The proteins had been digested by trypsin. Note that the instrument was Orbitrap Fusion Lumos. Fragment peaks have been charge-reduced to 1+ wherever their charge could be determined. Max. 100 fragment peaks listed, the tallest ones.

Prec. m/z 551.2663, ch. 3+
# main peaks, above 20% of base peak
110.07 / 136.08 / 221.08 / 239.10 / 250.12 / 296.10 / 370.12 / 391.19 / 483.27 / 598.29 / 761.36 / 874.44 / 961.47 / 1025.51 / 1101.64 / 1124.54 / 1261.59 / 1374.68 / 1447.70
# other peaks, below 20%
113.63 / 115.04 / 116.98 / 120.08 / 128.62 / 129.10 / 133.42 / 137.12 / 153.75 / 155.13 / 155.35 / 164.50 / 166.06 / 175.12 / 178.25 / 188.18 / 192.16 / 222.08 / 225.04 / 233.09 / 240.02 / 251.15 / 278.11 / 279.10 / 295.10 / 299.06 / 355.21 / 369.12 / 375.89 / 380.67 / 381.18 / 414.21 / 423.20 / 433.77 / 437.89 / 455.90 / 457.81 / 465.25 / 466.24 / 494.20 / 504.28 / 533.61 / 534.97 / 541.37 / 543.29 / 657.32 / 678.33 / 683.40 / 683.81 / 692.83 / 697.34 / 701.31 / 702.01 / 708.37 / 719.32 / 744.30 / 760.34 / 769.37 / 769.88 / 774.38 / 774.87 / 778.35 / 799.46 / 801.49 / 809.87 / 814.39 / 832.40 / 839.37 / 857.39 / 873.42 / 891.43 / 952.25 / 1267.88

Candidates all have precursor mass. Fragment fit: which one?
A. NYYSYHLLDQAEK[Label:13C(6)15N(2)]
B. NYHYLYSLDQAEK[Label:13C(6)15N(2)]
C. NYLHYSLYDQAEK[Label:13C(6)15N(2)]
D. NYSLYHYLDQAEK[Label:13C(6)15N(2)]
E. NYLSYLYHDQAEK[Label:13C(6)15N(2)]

C, i.e. NYLHYSLYDQAEK[Label:13C(6)15N(2)]. The matched b and y ions number 7 for A, 8 for B, 15 for C, 9 for D and 9 for E.

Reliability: almost certain
Fragment annotation:
110.07 imm H
136.08 imm Y
137.12 y1-H2O
155.13 y1
250.12 a2
251.15 internal LH
278.11 b2
279.10 internal YD
355.21 y3
380.67 b6-H2O^2
381.18 y6^2
391.19 b3
414.21 internal YLH
465.25 y4-H2O
466.24 y4-NH3
483.27 y4
598.29 y5
760.34 b6-H2O
761.36 y6
778.35 b6
873.42 b7-H2O
874.44 y7
891.43 b7
961.47 y8
1124.54 y9
1261.59 y10
1374.68 y11